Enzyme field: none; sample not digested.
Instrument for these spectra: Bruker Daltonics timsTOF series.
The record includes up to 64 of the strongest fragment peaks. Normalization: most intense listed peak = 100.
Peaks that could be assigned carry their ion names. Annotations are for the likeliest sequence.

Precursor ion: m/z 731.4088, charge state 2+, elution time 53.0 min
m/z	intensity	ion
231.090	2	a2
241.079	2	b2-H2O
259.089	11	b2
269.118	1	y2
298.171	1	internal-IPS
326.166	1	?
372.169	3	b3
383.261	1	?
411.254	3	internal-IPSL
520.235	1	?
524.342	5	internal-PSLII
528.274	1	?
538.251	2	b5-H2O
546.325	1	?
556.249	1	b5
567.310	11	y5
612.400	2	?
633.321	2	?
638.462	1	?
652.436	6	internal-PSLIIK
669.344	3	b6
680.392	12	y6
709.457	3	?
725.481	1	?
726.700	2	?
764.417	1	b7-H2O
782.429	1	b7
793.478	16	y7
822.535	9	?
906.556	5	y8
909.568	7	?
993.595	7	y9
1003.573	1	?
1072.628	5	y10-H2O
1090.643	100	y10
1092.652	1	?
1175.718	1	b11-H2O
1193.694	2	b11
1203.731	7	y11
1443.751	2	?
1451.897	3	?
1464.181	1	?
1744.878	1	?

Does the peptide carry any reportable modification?
No modifications to list.

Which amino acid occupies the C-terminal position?
Tyrosine, Y.

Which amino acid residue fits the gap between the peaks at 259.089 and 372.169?
The observed gap, 113.080, agrees with the residue mass of leucine or isoleucine (L/I), 113.084.

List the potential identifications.
EEIPSLIIKGLSY
Match probability: 99%
Alternative assignments: n/a

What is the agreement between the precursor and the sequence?
Computed m/z 731.4136, giving -6.6 ppm error.

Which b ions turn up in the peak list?
b2, b3, b5, b6, b7 and b11.